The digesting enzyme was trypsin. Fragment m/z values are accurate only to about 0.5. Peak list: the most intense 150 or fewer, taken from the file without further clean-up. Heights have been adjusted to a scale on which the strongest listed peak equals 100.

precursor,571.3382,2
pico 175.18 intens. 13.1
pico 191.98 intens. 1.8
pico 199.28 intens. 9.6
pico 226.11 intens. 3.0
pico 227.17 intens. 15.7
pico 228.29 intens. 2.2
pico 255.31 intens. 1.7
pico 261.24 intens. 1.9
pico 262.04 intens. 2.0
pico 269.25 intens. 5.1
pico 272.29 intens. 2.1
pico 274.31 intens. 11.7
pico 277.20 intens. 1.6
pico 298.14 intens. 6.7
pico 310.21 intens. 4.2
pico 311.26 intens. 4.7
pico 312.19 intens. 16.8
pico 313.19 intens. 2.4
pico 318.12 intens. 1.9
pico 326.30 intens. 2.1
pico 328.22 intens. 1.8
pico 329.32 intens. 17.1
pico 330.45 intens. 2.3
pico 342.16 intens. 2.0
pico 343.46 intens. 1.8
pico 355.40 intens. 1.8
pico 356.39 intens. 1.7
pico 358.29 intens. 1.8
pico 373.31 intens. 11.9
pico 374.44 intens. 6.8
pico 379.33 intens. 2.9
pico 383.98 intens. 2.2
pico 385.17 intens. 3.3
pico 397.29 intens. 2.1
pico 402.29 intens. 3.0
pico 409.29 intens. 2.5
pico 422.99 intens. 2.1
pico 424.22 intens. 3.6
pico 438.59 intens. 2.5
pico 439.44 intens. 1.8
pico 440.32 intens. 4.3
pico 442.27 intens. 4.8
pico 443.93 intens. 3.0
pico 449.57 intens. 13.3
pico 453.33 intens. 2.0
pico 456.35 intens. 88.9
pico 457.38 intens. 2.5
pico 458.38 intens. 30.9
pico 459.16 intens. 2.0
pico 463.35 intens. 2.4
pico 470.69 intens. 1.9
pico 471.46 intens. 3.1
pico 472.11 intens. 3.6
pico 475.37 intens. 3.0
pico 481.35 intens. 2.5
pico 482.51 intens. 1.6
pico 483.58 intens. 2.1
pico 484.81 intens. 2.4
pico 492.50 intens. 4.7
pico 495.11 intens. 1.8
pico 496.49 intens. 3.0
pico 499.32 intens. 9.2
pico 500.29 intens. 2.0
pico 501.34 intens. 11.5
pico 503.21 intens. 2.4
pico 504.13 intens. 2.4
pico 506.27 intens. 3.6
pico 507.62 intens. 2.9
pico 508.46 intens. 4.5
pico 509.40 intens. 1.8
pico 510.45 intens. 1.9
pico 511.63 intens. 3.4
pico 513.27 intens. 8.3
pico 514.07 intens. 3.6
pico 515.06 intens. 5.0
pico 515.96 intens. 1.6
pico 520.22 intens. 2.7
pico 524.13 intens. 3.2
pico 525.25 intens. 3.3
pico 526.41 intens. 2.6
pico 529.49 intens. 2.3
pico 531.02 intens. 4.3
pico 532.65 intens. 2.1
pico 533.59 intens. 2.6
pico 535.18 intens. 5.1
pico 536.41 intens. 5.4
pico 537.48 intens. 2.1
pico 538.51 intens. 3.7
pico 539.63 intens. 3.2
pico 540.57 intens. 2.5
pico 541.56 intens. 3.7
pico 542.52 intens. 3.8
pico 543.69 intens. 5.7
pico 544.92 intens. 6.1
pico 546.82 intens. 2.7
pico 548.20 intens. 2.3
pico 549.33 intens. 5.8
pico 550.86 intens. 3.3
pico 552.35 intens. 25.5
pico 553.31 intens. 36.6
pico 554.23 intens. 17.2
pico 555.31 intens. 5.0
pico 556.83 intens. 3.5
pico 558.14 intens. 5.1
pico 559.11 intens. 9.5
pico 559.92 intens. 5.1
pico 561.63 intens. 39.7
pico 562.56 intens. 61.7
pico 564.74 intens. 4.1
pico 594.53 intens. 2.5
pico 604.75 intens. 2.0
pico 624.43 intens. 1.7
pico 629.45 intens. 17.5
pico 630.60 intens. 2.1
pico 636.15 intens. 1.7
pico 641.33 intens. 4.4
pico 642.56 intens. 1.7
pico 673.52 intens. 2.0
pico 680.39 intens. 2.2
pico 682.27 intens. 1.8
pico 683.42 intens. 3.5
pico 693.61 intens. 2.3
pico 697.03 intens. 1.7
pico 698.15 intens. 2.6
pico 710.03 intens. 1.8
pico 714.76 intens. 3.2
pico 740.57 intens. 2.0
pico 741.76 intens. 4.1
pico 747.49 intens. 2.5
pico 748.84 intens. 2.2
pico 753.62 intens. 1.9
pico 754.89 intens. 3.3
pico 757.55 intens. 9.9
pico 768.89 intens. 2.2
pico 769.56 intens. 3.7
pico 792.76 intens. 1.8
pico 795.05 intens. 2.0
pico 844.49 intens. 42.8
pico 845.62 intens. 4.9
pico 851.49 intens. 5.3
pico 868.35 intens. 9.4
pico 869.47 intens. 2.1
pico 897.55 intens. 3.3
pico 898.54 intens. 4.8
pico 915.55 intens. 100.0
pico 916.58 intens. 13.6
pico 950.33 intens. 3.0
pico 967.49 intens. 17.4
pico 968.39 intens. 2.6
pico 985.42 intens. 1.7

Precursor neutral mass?
Taking the proton mass 1.00728 off the m/z and then multiplying by 2 gives 1140.662 Da.

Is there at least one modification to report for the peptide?
Nope.

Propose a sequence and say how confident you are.
IIASQQQVVR, probability 99%

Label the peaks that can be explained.
175.18 = y1+, 199.28 = a2+, 227.17 = b2+, 274.31 = y2+, 373.31 = y3+, 458.38 = y8++, 501.34 = y4+, 513.27 = b5+, 514.07 = b5+ iso1, 562.56 = prec-H2O++, 629.45 = y5+, 630.60 = y5+ iso1, 641.33 = b6+, 757.55 = y6+, 769.56 = b7+, 844.49 = y7+, 845.62 = y7+ iso1, 851.49 = b8-NH3+, 897.55 = y8-H2O+, 898.54 = y8-NH3+, 915.55 = y8+, 916.58 = y8+ iso1, 967.49 = b9+, 968.39 = b9+ iso1

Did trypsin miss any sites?
None.

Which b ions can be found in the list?
b2, b5, b6, b7 and b9.